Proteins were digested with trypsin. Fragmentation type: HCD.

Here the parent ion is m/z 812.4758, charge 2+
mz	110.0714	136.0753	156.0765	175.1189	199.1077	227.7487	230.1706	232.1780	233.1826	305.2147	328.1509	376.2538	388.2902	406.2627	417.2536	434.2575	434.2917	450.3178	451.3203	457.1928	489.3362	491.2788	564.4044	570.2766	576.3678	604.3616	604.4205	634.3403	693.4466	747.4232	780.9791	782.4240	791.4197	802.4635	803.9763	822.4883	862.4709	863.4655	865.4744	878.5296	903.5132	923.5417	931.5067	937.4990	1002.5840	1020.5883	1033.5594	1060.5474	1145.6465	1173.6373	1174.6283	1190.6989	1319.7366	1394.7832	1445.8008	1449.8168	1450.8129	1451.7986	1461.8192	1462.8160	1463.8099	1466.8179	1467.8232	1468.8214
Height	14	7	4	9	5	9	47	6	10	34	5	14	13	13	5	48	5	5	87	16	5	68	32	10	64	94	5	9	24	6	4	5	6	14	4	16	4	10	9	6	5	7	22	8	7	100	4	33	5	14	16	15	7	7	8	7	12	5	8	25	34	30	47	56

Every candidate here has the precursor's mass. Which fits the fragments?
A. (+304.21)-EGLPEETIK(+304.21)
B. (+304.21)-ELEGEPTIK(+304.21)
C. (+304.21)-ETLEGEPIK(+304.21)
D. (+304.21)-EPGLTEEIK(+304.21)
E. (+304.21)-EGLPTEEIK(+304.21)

Pick E, (+304.21)-EGLPTEEIK(+304.21).

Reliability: secure
Peak identities: PT internal (199.1077) | tag ion (305.2147) | PTE internal (328.1509) | a1 (406.2627) | b1 (434.2575) | y1-17 (434.2917) | y1 (451.3203) | PTEE internal (457.1928) | b2 (491.2788) | y2 (564.4044) | PTEEI internal (570.2766) | a3 (576.3678) | b3 (604.3616) | y3 (693.4466) | b5 (802.4635) | y4 (822.4883) | a6 (903.5132) | y5 (923.5417) | b6 (931.5067) | y6-18 (1002.5840) | y6 (1020.5883) | b7 (1060.5474) | b8 (1173.6373) | y8 (1190.6989)